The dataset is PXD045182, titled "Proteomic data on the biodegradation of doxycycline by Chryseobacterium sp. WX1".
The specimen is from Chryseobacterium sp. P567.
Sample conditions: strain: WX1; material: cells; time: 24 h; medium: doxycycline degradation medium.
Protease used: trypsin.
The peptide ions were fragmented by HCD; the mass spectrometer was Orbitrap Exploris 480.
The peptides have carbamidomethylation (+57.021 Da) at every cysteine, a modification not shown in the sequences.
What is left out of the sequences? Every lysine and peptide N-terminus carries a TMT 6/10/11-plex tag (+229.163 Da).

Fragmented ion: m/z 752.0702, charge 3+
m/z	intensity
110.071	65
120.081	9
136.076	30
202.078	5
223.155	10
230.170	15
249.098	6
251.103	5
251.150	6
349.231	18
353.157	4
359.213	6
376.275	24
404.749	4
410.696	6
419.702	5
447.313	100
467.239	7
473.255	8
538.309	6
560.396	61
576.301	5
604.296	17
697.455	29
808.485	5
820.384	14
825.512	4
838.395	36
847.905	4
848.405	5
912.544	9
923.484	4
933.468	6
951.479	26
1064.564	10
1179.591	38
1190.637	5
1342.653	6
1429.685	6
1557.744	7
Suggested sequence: ENMFSILDYAQHISK (0.99)
Modified residues: only the fixed ones; Precursor mass error: +0.8 ppm; Cleavages seen: 9 of 14; Protein: Phosphoserine aminotransferase (serC, A0A1N7KM24)
Annotation: 110.07 imm(H), 120.08 imm(F), 136.08 imm(Y), 223.16 y2-H2O++, 230.17 cleaved tag, 251.15 int. HI, 359.21 b1, 376.28 y1, 473.26 b2, 538.31 y7++, 576.30 a3, 604.30 b3, 820.38 b5-H2O, 838.40 b5, 912.54 y6, 923.48 a6, 933.47 b6-H2O, 951.48 b6, 1064.56 b7, 1179.59 b8, 1190.64 y8, 1342.65 b9